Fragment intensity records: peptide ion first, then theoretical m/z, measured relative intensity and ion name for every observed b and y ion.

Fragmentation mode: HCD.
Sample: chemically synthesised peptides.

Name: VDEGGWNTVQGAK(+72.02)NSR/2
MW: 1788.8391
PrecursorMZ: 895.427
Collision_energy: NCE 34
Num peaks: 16
175.1190 28 y1
215.1026 14 b2
262.1510 14 y2
376.1939 14 y3
458.1881 5 b5
576.3100 20 y4
644.2675 7 b6
647.3471 15 y5
704.3686 78 y6
832.4272 100 y7
931.4955 64 y8
1032.5432 55 y9
1146.5862 83 y10
1332.6655 16 y11
1389.6870 9 y12
1446.7084 13 y13

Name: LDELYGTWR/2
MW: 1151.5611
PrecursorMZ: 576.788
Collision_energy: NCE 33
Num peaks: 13
175.1190 23 y1
229.1183 55 b2
341.6690 2 y5++
358.1609 41 b3
361.1983 7 y2
398.2110 1 y6++
462.2459 5 y3
471.2449 4 b4
519.2674 50 y4
682.3307 100 y5
795.4148 38 y6
924.4574 40 y7
1039.4844 48 y8

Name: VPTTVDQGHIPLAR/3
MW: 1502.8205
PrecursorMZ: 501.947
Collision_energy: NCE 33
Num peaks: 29
175.1190 18 y1
197.1284 9 b2
228.6501 3 y4++
246.1561 3 y2
285.1921 1 y5++
298.1761 1 b3
353.7216 3 y6++
359.2401 2 y3
382.2323 2 y7++
399.2238 2 b4
446.2616 8 y8++
456.2929 100 y4
468.2327 4 b9++
503.7751 13 y9++
553.3093 13 y10++
569.3770 18 y5
603.8331 23 y11++
613.3192 2 b6
654.3569 29 y12++
702.8834 8 y13++
706.4359 9 y6
763.4573 16 y7
798.3992 2 b8
891.5159 9 y8
935.4581 1 b9
1006.5428 16 y9
1105.6113 4 y10
1206.6589 3 y11
1307.7067 1 y12

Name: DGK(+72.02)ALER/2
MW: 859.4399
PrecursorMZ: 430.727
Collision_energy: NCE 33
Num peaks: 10
173.0557 4 b2
175.1190 42 y1
304.1616 21 y2
344.7030 4 y5++
373.1718 24 b3
417.2456 27 y3
444.2089 1 b4
488.2827 100 y4
688.3988 10 y5
745.4203 2 y6

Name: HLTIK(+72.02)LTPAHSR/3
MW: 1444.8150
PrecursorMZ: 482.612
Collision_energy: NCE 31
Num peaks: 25
175.1190 18 y1
200.1086 6 y3++
235.6271 4 y4++
251.1503 35 b2
262.1510 5 y2
284.1535 35 y5++
333.2027 26 b5++
334.6774 8 y6++
352.1979 5 b3
389.7447 2 b6++
399.2099 11 y3
440.2686 19 b7++
465.2820 33 b4
470.2470 18 y4
491.2774 2 y8++
547.8195 1 y9++
567.2997 100 y5
598.3433 1 y10++
665.3981 23 b5
668.3475 29 y6
778.4822 13 b6
781.4315 8 y7
879.5298 4 b7
981.5476 1 y8
1094.6317 1 y9

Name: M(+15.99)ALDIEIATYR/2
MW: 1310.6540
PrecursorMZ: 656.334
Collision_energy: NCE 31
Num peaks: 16
175.1190 72 y1
219.0798 63 b2
332.1638 52 b3
433.2425 11 y7++
439.2299 10 y3
447.1908 23 b4
510.2671 22 y4
560.2748 12 b5
623.3511 33 y5
689.3174 9 b6
752.3937 56 y6
865.4778 14 y7
873.4387 4 b8
980.5048 100 y8
1093.5887 46 y9
1164.6259 17 y10

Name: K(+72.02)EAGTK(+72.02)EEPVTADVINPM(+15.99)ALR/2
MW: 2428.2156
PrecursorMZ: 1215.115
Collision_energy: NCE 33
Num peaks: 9
175.1190 57 y1
330.1660 100 b2
401.2031 42 b3
559.2722 28 b5
603.3283 47 y5
717.3712 19 y6
929.5237 24 y8
1216.6354 50 y11
1412.7566 73 y13

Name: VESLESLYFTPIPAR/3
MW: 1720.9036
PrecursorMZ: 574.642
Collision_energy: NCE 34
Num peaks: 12
175.1190 33 y1
229.1183 22 b2
277.1765 5 y5++
316.1503 17 b3
343.2088 49 y3
429.2344 9 b4
456.2929 7 y4
553.3456 100 y5
645.3090 5 b6
654.3933 30 y6
801.4617 22 y7
964.5251 9 y8

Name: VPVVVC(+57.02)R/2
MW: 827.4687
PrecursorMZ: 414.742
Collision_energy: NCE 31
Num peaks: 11
175.1190 51 y1
197.1284 61 b2
296.1969 11 b3
316.6811 1 y5++
335.1496 7 y2
365.2074 100 y6++
395.2653 2 b4
434.2180 22 y3
533.2864 93 y4
632.3549 56 y5
729.4076 30 y6

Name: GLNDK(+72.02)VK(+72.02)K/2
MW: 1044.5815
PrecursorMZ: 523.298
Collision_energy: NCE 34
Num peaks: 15
147.1128 49 y1
171.1128 32 b2
285.1557 4 b3
323.7103 2 y4++
347.2289 73 y2
400.1827 5 b4
438.2453 10 y6++
446.2973 40 y3
494.7873 2 y7++
600.2988 3 b5
646.4134 37 y4
699.3672 3 b6
761.4404 44 y5
875.4833 100 y6
899.4833 6 b7

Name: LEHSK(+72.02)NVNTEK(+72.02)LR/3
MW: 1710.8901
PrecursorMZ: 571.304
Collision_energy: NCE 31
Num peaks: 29
175.1190 42 y1
243.1339 23 b2
244.6632 5 y3++
288.2030 36 y2
309.1845 1 y4++
334.1741 8 b5++
359.7083 7 y5++
380.1928 22 b3
391.1956 56 b6++
440.7298 18 b7++
467.2249 10 b4
488.3191 74 y3
497.7513 3 b8++
548.2751 6 b9++
617.3617 62 y4
623.3435 1 y9++
667.3409 30 b5
718.4094 100 y5
735.3890 4 y11++
781.3839 83 b6
832.4523 92 y6
880.4523 38 b7
931.5207 4 y7
994.4952 9 b8
1045.5636 2 y8
1095.5430 1 b9
1224.5854 1 b10
1245.6797 1 y9
1332.7118 1 y10

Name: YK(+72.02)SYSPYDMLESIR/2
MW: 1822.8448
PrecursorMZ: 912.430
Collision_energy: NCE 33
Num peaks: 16
175.1190 22 y1
288.2030 5 y2
364.1867 58 b2
375.2350 20 y3
451.2187 41 b3
504.2776 7 y4
562.2762 3 y9++
617.3617 7 y5
748.4022 49 y6
863.4291 12 y7
1026.4924 8 y8
1123.5452 100 y9
1210.5773 57 y10
1373.6406 28 y11
1460.6726 92 y12
1660.7887 1 y13